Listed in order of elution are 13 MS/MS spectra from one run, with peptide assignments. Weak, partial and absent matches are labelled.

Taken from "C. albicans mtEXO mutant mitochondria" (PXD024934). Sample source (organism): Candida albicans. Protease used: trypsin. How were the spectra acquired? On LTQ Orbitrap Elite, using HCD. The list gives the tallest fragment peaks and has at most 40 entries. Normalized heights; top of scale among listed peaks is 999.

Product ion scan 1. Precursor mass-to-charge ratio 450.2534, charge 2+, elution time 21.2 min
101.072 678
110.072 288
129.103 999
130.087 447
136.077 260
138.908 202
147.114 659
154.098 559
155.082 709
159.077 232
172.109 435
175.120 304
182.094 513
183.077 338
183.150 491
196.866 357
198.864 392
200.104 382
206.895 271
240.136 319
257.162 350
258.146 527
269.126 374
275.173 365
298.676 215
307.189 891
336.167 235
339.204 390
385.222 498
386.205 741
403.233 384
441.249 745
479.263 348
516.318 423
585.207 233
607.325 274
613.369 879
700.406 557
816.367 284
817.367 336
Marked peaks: 147.114 = y1, 275.173 = y2, 403.233 = y3, 516.318 = y4, 613.369 = y5, 307.189 = y5++, 700.406 = y6, 200.104 = b2, 129.103 = y1-H2O, 130.087 = y1-NH3, 257.162 = y2-H2O, 258.146 = y2-NH3, 385.222 = y3-H2O, 386.205 = y3-NH3, 298.676 = y5-NH3++, 182.094 = b2-H2O, 183.077 = b2-NH3, 269.126 = b3-H2O, 479.263 = b5-H2O, 607.325 = b6-H2O, 101.072 = a1, 172.109 = a2, 441.249 = parent-H2O++, 159.077 = internal-AS, 339.204 = internal-PIQ
Peptide: QASPIQQK
Confidence in the match: secure
Share of listed intensity explained: 71%

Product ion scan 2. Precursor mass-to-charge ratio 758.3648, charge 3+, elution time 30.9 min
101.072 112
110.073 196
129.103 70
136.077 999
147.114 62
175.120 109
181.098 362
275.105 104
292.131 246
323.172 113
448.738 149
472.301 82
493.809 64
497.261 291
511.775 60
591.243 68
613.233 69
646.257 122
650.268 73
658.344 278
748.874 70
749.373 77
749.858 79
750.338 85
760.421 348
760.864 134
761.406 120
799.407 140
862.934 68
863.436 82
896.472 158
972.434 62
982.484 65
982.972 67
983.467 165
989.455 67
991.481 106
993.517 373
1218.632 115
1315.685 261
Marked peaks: 175.120 = y1, 799.407 = y7, 896.472 = y8, 448.738 = y8++, 993.517 = y9, 497.261 = y9++, 1218.632 = y11, 1315.685 = y12, 658.344 = y12++, 862.934 = y16++, 991.481 = y18++, 292.131 = b2, 982.484 = y18-H2O++, 982.972 = y18-NH3++, 275.105 = b2-NH3, 323.172 = internal-PPQ, 101.072 = imm. Q, 110.073 = imm. H, 136.077 = imm. Y, 863.436 = y16++ 13C
Peptide: YQQEGNTHPPQPPPSSQQPR
Confidence in the match: probable
Share of listed intensity explained: 64%

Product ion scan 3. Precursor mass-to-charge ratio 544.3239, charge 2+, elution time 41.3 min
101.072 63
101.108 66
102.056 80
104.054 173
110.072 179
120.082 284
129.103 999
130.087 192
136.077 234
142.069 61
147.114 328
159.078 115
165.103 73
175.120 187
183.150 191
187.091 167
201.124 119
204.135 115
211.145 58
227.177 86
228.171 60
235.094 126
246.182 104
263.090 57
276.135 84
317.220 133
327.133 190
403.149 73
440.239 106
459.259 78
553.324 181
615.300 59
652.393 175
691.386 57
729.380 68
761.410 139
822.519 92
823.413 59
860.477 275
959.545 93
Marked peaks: 147.114 = y1, 246.182 = y2, 761.410 = y7, 860.477 = y8, 959.545 = y9, 228.171 = b2, 729.380 = b7, 129.103 = y1-H2O, 130.087 = y1-NH3, 211.145 = b2-NH3, 101.108 = a1, 403.149 = internal-SAED, 102.056 = imm. E
Peptide: KVVSAEDIVK
Confidence in the match: secure
Share of listed intensity explained: 42%

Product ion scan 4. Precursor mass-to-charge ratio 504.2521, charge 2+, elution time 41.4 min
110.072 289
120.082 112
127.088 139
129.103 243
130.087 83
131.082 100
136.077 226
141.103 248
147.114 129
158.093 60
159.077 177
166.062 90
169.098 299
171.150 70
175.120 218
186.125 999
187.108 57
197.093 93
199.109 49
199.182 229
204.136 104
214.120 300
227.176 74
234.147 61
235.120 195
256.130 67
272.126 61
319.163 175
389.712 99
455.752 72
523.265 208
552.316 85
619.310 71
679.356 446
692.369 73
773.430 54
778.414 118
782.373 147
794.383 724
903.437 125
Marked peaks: 175.120 = y1, 523.265 = y4, 679.356 = y6, 794.383 = y7, 214.120 = b2, 158.093 = y1-NH3, 197.093 = b2-NH3, 186.125 = a2, 169.098 = internal-VS-H2O, 187.108 = internal-VS, 272.126 = internal-VDG, 120.082 = imm. F
Peptide: NVDGVSNFR
Confidence in the match: secure
Share of listed intensity explained: 50%

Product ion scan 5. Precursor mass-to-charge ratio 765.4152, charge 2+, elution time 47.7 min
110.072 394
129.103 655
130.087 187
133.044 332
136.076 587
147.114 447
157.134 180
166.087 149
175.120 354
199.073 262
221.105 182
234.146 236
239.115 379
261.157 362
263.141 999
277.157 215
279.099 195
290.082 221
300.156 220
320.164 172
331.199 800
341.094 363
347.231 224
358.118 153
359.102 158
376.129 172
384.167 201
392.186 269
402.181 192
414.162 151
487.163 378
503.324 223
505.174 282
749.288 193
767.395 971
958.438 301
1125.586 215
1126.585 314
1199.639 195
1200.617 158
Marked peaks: 147.114 = y1, 234.146 = y2, 331.199 = y3, 1199.639 = b12, 129.103 = y1-H2O, 130.087 = y1-NH3
Peptide: KGDTINGEITAVPSK
Confidence in the match: uncertain

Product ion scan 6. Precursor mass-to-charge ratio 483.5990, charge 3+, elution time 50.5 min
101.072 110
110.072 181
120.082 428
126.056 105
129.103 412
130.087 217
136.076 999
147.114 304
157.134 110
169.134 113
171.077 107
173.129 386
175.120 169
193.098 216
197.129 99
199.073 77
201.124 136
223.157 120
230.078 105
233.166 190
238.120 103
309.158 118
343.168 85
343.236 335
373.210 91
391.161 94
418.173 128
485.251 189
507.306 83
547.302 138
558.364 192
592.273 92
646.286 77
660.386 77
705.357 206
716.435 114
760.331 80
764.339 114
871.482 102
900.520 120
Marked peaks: 147.114 = y1, 343.236 = y3, 558.364 = y5, 900.520 = y8, 507.306 = y9++, 129.103 = y1-H2O, 130.087 = y1-NH3, 199.073 = b2-NH3, 418.173 = b4-H2O, 646.286 = b6-H2O, 760.331 = b7-H2O, 101.072 = a1, 136.076 = imm. Y
Peptide: QSGYIDNLSKPVK
Confidence in the match: probable
Share of listed intensity explained: 44%

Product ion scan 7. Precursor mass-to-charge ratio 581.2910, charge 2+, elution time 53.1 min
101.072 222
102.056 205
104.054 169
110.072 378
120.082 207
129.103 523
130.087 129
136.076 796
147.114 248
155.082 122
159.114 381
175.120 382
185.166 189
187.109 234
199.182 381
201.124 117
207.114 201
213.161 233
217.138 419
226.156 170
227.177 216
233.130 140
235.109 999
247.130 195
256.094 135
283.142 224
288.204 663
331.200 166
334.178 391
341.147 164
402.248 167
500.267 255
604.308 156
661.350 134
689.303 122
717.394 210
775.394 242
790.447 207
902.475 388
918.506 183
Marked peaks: 175.120 = y1, 288.204 = y2, 402.248 = y4, 661.350 = y6, 775.394 = y7, 256.094 = b3-H2O, 102.056 = imm. E
Peptide: GSELNC[Carbamidomethyl]VGGLR
Confidence in the match: secure
Share of listed intensity explained: 17%

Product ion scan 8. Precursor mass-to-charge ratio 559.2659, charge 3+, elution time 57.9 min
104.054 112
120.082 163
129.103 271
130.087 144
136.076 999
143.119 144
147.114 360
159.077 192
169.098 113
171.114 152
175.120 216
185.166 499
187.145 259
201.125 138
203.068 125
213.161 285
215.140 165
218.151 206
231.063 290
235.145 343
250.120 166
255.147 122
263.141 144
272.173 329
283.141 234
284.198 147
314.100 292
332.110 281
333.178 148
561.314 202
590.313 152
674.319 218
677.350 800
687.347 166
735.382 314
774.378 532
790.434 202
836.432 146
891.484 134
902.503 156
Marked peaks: 175.120 = y1, 272.173 = y2, 687.347 = y6, 774.378 = y7, 263.141 = b2, 674.319 = b6, 255.147 = y2-NH3, 235.145 = a2, 283.141 = internal-PAN, 104.054 = imm. M, 136.076 = imm. Y
Peptide: YVEPANPMSGQTEPR
Confidence in the match: probable
Share of listed intensity explained: 34%

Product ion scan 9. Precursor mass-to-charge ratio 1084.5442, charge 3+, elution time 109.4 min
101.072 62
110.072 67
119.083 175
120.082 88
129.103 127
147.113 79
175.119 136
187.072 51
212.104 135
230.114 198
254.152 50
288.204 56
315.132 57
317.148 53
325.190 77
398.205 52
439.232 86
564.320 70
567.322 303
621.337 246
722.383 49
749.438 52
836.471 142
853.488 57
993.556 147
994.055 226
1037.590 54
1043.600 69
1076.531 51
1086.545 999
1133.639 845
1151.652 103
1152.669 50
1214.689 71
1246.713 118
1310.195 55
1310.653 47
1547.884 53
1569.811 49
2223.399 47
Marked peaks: 175.119 = y1, 621.337 = y5, 749.438 = y6, 836.471 = y7, 1133.639 = y10, 567.322 = y10++, 1246.713 = y11, 1547.884 = y14, 993.556 = y18++, 1310.195 = y25++, 230.114 = b2, 317.148 = b3, 212.104 = b2-H2O, 325.190 = internal-PNI, 439.232 = internal-PNIN, 101.072 = imm. Q, 994.055 = y18++ 13C
Peptide: TQSNSDSSSTGDVPNINTSLIPSISKPVYSR
Confidence in the match: probable
Share of listed intensity explained: 54%

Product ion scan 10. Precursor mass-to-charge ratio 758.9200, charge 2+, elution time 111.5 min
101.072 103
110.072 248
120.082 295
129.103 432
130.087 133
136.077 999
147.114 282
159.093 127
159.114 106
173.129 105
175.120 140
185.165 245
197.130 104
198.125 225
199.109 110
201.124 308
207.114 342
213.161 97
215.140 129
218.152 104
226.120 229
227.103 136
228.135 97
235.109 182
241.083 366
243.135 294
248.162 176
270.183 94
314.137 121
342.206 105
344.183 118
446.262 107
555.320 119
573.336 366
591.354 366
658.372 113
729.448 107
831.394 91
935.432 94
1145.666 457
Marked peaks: 147.114 = y1, 248.162 = y2, 591.354 = y5, 1145.666 = y10, 573.336 = y10++, 129.103 = y1-H2O, 130.087 = y1-NH3, 241.083 = b2-H2O, 344.183 = a3, 314.137 = internal-PES, 555.320 = internal-PESLK, 120.082 = imm. F
Peptide: [Acetyl]-TDIPESLKPFVTK
Confidence in the match: probable
Share of listed intensity explained: 39%

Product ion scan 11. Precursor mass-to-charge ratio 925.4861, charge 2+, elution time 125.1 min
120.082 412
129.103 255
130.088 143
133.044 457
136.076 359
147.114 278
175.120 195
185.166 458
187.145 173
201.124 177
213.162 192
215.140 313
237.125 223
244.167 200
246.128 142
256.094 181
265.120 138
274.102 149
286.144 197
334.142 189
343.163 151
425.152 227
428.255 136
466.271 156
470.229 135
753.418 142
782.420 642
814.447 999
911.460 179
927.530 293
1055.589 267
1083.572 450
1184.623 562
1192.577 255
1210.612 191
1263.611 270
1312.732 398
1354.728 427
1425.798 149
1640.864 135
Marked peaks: 175.120 = y1, 814.447 = y8, 927.530 = y9, 1055.589 = y10, 1312.732 = y13, 265.120 = b2, 425.152 = b3, 237.125 = a2, 133.044 = imm. C(cam), 136.076 = imm. Y
Peptide: TYC[Carbamidomethyl]IGSLQIPGVIGSER
Confidence in the match: probable
Share of listed intensity explained: 32%

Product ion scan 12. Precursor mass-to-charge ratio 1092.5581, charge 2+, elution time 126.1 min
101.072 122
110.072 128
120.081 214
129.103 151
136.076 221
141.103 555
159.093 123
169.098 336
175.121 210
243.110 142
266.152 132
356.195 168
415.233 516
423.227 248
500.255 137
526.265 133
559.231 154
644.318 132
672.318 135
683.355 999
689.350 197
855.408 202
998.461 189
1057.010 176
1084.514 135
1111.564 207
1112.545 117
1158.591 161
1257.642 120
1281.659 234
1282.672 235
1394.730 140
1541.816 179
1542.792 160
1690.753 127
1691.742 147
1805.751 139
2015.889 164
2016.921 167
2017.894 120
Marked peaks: 175.121 = y1, 998.461 = y9, 1111.564 = y10, 1281.659 = y12, 1394.730 = y13, 1541.816 = y14, 689.350 = y13-NH3++, 101.072 = imm. Q, 110.072 = imm. H, 120.081 = imm. F, 1282.672 = y12 13C
Peptide: TAEQNVFLGLISADDVAQHR
Confidence in the match: probable
Share of listed intensity explained: 25%

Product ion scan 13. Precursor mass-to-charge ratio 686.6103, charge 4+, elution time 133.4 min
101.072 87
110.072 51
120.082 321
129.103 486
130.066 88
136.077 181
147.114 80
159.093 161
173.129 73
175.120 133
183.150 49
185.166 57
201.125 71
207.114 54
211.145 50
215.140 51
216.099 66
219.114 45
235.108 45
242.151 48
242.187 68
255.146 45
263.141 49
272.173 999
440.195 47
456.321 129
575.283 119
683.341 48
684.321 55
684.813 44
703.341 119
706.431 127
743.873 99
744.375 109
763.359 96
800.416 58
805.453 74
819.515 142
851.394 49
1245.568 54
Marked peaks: 175.120 = y1, 272.173 = y2, 575.283 = y5, 703.341 = y6, 242.187 = b2, 743.873 = b12++, 800.416 = b13++, 255.146 = y2-NH3, 183.150 = internal-IP-CO, 211.145 = internal-IP, 215.140 = internal-IT, 216.099 = internal-TN, 242.151 = internal-LQ, 683.341 = internal-PDKDNI, 101.072 = imm. Q, 120.082 = imm. F, 159.093 = imm. W, 744.375 = b12++ 13C
Peptide: KIPDKDNIWNFDLITNLQSTDPR
Confidence in the match: probable
Share of listed intensity explained: 56%